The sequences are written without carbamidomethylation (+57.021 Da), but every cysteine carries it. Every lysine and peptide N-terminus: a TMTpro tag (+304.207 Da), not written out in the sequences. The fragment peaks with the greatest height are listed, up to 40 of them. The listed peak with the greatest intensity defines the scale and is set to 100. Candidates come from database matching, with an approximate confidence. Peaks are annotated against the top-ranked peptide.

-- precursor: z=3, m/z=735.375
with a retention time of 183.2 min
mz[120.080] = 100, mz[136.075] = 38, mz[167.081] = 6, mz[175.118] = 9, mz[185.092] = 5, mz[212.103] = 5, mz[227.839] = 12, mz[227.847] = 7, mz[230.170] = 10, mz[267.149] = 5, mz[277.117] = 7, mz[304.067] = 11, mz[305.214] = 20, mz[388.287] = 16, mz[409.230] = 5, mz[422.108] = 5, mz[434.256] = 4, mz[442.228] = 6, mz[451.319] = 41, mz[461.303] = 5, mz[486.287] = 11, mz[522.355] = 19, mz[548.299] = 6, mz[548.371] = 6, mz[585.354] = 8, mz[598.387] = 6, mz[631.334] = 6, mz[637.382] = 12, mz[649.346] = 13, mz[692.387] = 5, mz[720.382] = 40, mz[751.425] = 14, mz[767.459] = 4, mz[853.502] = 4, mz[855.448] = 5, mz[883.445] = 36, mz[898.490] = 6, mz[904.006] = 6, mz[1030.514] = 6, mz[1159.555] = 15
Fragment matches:
m/z 120.080: imm. F
m/z 451.319: y1
m/z 720.382: b4
m/z 136.075: imm. Y
m/z 883.445: b5
m/z 305.214: cleaved tag
m/z 522.355: y2
m/z 1159.555: b7
m/z 751.425: y4
m/z 649.346: b3
m/z 637.382: y3
m/z 277.117: FE internal
m/z 1030.514: b6
m/z 548.299: b2
m/z 898.490: y5
m/z 631.334: b3-18
m/z 692.387: a4
m/z 855.448: a5
m/z 434.256: b1
Suggested sequence: ENTAYFEFFNDAK (confidence 99%)
Mods: only the fixed ones
Calculated monoisotopic mass: 2203.1083 Da
Explained intensity: 72%
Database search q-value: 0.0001
Taxon: Homo sapiens
Neutral mass: 2203.103 Da
Order taken from the database: none

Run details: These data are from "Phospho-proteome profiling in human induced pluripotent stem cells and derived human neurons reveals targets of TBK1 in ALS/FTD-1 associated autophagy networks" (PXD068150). Organism: Homo sapiens. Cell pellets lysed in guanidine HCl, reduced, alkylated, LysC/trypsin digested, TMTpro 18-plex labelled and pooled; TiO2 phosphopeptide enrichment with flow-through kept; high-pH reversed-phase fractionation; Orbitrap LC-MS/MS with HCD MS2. Proteolytic enzyme: trypsin. Ion dissociation was performed by HCD.